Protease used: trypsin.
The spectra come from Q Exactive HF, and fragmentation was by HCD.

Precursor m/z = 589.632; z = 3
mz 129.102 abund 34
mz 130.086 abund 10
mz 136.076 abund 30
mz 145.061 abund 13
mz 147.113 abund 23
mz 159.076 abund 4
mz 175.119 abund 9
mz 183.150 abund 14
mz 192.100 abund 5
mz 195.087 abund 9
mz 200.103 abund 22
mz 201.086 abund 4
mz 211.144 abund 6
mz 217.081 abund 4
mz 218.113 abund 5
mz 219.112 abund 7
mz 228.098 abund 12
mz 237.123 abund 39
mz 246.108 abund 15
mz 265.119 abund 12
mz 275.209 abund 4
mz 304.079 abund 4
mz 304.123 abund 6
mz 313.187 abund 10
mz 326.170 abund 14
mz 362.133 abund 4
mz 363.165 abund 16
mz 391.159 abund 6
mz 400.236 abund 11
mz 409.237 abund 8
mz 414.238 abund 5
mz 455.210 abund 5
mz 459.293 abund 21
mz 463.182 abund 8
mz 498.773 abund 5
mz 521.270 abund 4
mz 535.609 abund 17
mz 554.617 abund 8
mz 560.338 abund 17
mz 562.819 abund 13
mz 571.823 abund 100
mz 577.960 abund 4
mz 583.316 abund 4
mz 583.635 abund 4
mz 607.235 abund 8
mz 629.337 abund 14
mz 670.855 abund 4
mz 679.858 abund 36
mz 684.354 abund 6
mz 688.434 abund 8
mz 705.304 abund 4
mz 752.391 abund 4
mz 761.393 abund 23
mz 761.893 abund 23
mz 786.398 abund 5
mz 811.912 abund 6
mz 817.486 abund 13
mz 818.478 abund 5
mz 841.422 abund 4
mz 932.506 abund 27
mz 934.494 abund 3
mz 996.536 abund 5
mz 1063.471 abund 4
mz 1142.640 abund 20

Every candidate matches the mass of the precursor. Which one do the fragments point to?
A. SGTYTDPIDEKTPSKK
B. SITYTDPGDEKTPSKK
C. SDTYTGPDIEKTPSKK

Candidate A: SGTYTDPIDEKTPSKK. The b and y ion matches total 16 for A, 8 for B and 9 for C.

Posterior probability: 99%
Labelled peaks: y1-H2O 129.102; y1-NH3 130.086; Y immonium 136.076; b2 145.061; y1 147.113; int(GT) 159.076; int(PI-CO) 183.150; int(PI) 211.144; int(TD) 217.081; a3 218.113; b3-H2O 228.098; int(TY-CO) 237.123; b3 246.108; int(TY) 265.119; y2 275.209; int(PSK) 313.187; int(DPI) 326.170; b4-H2O 391.159; y7-H2O^2+ 400.236; y7^2+ 409.237; int(KTPS) 414.238; int(PIDE) 455.210; y4 459.293; y5 560.338; y10-H2O^2+ 562.819; y10^2+ 571.823; precursor-H2O^3+ 583.635; b6-H2O 607.235; y11^2+ 629.337; y12-H2O^2+ 670.855; y12^2+ 679.858; int(PIDEKT) 684.354; y6 688.434; y13-H2O^2+ 752.391; y13^2+ 761.393; y13^2+ 13C 761.893; y14^2+ 811.912; y7 817.486; y8 932.506; y10 1142.640